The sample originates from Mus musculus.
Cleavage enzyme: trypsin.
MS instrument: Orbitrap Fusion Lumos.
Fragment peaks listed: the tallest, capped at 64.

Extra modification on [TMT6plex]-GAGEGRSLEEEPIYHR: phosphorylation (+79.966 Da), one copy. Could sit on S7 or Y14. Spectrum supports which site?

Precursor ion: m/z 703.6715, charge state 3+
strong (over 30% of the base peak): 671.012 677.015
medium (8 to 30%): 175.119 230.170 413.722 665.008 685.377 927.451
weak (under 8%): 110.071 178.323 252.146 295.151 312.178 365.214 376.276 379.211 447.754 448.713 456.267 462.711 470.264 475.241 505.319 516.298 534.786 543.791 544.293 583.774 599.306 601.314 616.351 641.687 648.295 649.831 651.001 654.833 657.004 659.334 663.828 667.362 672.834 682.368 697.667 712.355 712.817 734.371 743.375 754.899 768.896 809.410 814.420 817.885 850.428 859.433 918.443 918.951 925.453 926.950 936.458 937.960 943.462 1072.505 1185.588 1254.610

The site is S7, that is, [TMT6plex]-GAGEGRS[Phospho]LEEEPIYHR. The fragment evidence, y5 at 685.377, y6 at 814.420 and y7 at 943.462, agrees with S7 but not with Y14.

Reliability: very high
Identified fragments: 175.12 -> y1, 312.18 -> y2, 475.24 -> y3, 685.38 -> y5, 814.42 -> y6, 943.46 -> y7, 1072.51 -> y8, 1185.59 -> y9, 544.29 -> b4, 601.31 -> b5, 379.21 -> b6 2+, 462.71 -> b7 2+, 583.77 -> b9 2+, 648.30 -> b10 2+, 712.82 -> b11 2+, 817.89 -> b13 2+, 295.15 -> y2-NH3, 925.45 -> y7-H2O, 1254.61 -> y10-H3PO4, 734.37 -> y12-H3PO4 2+, 413.72 -> b7-H3PO4 2+, 470.26 -> b8-H3PO4 2+, 534.79 -> b9-H3PO4 2+, 599.31 -> b10-H3PO4 2+, 663.83 -> b11-H3PO4 2+, 712.36 -> b12-H3PO4 2+, 768.90 -> b13-H3PO4 2+, 850.43 -> b14-H3PO4 2+, 918.95 -> b15-H3PO4 2+, 516.30 -> a4, 671.01 -> parent-H3PO4 3+, 697.67 -> parent-H2O 3+, 110.07 -> Imm-H, 230.17 -> whole tag